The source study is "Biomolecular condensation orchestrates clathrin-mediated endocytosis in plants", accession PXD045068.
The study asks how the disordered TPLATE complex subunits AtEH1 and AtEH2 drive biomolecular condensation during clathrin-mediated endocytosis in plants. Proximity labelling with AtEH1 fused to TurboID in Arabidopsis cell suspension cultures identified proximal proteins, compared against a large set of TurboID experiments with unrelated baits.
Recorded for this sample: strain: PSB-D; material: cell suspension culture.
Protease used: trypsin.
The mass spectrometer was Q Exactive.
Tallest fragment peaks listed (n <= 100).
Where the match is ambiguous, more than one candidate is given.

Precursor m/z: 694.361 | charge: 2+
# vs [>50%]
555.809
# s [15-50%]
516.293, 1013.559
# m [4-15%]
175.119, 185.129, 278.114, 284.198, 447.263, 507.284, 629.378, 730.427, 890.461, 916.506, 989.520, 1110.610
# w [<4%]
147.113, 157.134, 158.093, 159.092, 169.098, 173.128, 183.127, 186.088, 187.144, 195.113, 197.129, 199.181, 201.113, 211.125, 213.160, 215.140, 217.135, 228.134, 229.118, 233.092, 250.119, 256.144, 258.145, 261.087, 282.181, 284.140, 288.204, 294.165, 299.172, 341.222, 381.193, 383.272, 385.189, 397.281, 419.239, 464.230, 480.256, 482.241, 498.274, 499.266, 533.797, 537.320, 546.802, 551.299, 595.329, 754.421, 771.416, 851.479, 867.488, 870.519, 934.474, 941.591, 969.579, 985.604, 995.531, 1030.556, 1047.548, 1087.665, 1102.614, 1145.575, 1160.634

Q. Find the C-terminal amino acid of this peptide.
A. That is arginine (R).

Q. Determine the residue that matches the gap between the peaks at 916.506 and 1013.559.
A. The gap is 97.053, which matches proline (P), residue mass 97.053.

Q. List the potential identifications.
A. YNPPWTLPPFR
Estimated confidence: confident
Other candidates: none

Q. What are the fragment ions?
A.
- y1+, 175.119
- y3+, 419.239
- y4+, 516.293
- y5+, 629.378
- y6+, 730.427
- y7+, 916.506
- y8+, 1013.559
- y8++, 507.284
- y9+, 1110.610
- y9++, 555.809
- b2+, 278.114
- y1-NH3+, 158.093
- y4-NH3+, 499.266
- y8-H2O++, 498.274
- y9-H2O++, 546.802
- b2-NH3+, 261.087
- a2+, 250.119
- internal-TL-CO, 187.144
- internal-PP, 195.113
- internal-TL-H2O, 197.129
- internal-TL, 215.140
- internal-PW-CO, 256.144
- internal-PW, 284.140
- internal-PPW, 381.193
- internal-PWT, 385.189
- internal-PPWT, 482.241
- internal-PPWTL, 595.329
- immonium W, 159.092

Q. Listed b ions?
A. b2.

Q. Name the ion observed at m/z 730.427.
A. What appears at m/z 730.427 is y6+, namely the last 6 residues (TLPPFR), charge 1+.

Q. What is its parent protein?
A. SOUL heme-binding family protein (SOUL-1, F4IRX7), residues 227 to 237 (other genes whose proteins hold it: 4).